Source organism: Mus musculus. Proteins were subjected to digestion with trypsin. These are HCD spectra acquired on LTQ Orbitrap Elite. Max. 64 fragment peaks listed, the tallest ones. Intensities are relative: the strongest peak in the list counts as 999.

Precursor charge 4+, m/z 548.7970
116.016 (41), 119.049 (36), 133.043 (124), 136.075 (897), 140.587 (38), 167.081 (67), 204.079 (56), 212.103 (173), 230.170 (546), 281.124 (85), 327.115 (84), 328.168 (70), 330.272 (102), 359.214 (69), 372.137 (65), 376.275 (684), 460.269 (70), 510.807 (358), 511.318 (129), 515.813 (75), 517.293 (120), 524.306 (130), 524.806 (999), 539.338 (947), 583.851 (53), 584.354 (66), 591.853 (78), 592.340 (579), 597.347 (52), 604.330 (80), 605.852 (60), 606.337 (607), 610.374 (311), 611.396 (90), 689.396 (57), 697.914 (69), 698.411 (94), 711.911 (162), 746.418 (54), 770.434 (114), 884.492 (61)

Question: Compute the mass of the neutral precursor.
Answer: Taking the proton mass 1.00728 off the m/z and then multiplying by 4 gives 2191.159 Da.

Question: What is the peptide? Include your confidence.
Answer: [+229.1629]-ETGSSK[+229.1629]YPNC[+57.0215]AYK[+229.1629] - very high, 99%

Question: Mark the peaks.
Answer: immonium C(cam) at 133.043; immonium Y at 136.075; int. PN at 212.103; tag ion at 230.170; b1 at 359.214; int. PNC[+57.0215] at 372.137; y1 at 376.275; b2 at 460.269; b6-H2O^2 at 515.813; b3 at 517.293; b6^2 at 524.806; y2 at 539.338; b7-H2O^2 at 597.347; b4 at 604.330; b7^2 at 606.337; y3 at 610.374; b9^2 at 711.911; y4 at 770.434

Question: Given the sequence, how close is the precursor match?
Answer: Calculated m/z 548.7961 implies an error of +1.7 ppm.

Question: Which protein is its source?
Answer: Ribonuclease pancreatic (RNASE1, P61823, Bos taurus), residues 112 to 124.

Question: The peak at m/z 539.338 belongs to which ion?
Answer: For m/z 539.338, the assignment is y2: the last 2 residues (YK), charge 1+.